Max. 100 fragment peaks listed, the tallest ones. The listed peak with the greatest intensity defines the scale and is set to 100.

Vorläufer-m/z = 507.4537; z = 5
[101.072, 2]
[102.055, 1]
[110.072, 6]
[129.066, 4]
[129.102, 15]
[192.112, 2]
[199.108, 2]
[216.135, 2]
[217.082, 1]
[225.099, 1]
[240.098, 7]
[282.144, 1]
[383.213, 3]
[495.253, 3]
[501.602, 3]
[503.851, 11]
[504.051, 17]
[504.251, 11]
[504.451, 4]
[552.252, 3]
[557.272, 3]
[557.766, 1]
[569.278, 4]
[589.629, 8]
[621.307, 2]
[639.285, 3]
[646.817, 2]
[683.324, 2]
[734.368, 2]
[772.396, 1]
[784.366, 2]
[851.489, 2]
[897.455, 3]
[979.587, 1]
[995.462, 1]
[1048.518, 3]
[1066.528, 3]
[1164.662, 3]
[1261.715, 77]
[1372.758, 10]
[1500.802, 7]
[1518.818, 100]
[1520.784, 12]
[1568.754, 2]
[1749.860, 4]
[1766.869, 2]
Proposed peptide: HSQAQSKPTTPEKTDLTNGEHAR
Probability correct: 99%
Alternatives: -
Modifications: none | Molecular formula: C104H169N35O39 | Monoisotopic mass: 2532.2317 Da | Explained intensity: 30% | Backbone bonds with an ion: 13 of 22 | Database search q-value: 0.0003 | Protein: Brefeldin A-inhibited guanine nucleotide-exchange protein 2 (ARFGEF2, Q9Y6D5) | Position in protein: 235-257 | Stretches of unproven order: H1-S2, Q3-Q5, P8-T9, P11-E12, T14-D15, G19-E20, H21-R23
Peaks accounted for:
  383.21 y3
  192.11 y3^2+
  569.28 y5
  683.32 y6
  784.37 y7
  897.46 y8
  557.27 y10^2+
  621.31 y11^2+
  734.37 y13^2+
  1568.75 y14
  1766.87 y16
  589.63 y16^3+
  225.10 b2
  552.25 b5
  639.29 b6
  1066.53 b10
  646.82 b12^2+
  1749.86 b16
  995.46 y9-17
  1048.52 b10-18
  503.85 prec-18^5+
  504.05 prec-17^5+
  101.07 imm. Q
  102.06 imm. E
  110.07 imm. H
  504.25 prec-17^5+ 13C
  504.45 prec-17^5+ 13C2

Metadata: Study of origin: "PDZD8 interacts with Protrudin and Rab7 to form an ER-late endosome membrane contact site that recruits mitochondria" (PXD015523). The sample material stems from Homo sapiens. The protease here was trypsin. Source instrument: Q Exactive Plus. These are deconvoluted peaks, so an ion of higher charge, the precursor included, can appear at its 1+ m/z.